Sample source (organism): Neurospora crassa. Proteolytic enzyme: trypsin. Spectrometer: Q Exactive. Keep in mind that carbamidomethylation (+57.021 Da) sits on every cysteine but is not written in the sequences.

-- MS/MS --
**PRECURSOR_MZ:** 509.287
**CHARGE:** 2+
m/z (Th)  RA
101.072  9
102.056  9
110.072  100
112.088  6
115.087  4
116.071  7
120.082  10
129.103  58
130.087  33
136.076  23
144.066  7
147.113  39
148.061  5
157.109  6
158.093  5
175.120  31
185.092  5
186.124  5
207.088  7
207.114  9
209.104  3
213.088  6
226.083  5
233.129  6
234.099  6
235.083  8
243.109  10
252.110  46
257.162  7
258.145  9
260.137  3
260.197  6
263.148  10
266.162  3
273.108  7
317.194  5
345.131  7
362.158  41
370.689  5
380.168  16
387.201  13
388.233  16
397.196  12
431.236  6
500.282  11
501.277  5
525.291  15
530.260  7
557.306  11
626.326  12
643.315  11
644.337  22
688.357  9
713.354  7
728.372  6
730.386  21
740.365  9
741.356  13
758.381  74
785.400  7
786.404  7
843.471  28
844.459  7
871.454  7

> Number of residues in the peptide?
The peptide is 9 residues long.

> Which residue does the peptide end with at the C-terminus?
Lysine, i.e. K.

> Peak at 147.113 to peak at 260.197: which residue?
The residue mass of leucine or isoleucine (L/I) is 113.084, which matches the gap of 113.084.

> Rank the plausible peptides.
RTEIGSNIK
Chance of being right: 0.99

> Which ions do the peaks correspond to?
758.381: b7; 129.103: y1-H2O; 147.113: y1; 130.087: y1-NH3; 843.471: a8; 644.337: b6; 730.386: a7; 387.201: b3; 741.356: b7-NH3; 626.326: b6-H2O; 500.282: b4; 557.306: b5; 102.056: imm. E; 740.365: b7-H2O; 258.145: int. IGS; 871.454: b8; 431.236: y8 2+; 260.197: y2; 112.088: imm. R-NH3; 370.689: b7-H2O 2+

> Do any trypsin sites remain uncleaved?
n = 1; after R1.